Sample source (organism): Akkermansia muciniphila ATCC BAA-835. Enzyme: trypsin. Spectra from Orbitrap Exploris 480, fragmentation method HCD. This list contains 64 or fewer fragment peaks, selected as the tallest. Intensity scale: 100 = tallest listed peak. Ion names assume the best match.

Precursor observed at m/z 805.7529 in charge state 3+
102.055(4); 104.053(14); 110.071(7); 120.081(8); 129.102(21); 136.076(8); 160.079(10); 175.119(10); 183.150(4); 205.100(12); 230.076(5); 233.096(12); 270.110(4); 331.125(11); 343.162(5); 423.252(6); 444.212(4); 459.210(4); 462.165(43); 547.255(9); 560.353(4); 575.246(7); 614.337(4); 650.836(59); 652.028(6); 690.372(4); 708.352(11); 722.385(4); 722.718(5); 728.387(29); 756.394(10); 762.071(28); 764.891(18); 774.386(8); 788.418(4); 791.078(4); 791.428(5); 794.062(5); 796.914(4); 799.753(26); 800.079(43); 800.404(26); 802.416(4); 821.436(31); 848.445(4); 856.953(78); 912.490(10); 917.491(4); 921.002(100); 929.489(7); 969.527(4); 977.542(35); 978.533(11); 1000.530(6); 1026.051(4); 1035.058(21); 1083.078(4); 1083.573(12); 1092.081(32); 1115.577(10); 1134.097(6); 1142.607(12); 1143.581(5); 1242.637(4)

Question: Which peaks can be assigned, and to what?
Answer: 175.119 = y(1), 560.353 = y(5), 423.252 = y(7)++, 650.836 = y(10)++, 708.352 = y(11)++, 764.891 = y(12)++, 821.436 = y(13)++, 856.953 = y(14)++, 921.002 = y(15)++, 977.542 = y(16)++, 1035.058 = y(17)++, 690.372 = y(17)+++, 1092.081 = y(18)++, 728.387 = y(18)+++, 1142.607 = y(19)++, 762.071 = y(19)+++, 233.096 = b(2), 462.165 = b(4), 575.246 = b(5), 774.386 = b(7), 1115.577 = b(10), 848.445 = y(14)-NH3++, 912.490 = y(15)-NH3++, 1026.051 = y(17)-H2O++, 1083.078 = y(18)-H2O++, 1083.573 = y(18)-NH3++, 1134.097 = y(19)-NH3++, 205.100 = a(2), 547.255 = a(5), 799.753 = precursor-H2O+++, 800.079 = precursor-NH3+++, 230.076 = internal-ND, 331.125 = internal-TND, 343.162 = internal-NDI, 444.212 = internal-TNDI, 102.055 = Imm-E, 104.053 = Imm-M, 136.076 = Imm-Y

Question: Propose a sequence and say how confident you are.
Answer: MTNDIKALIDYYEREKGLSR
P(correct): 99%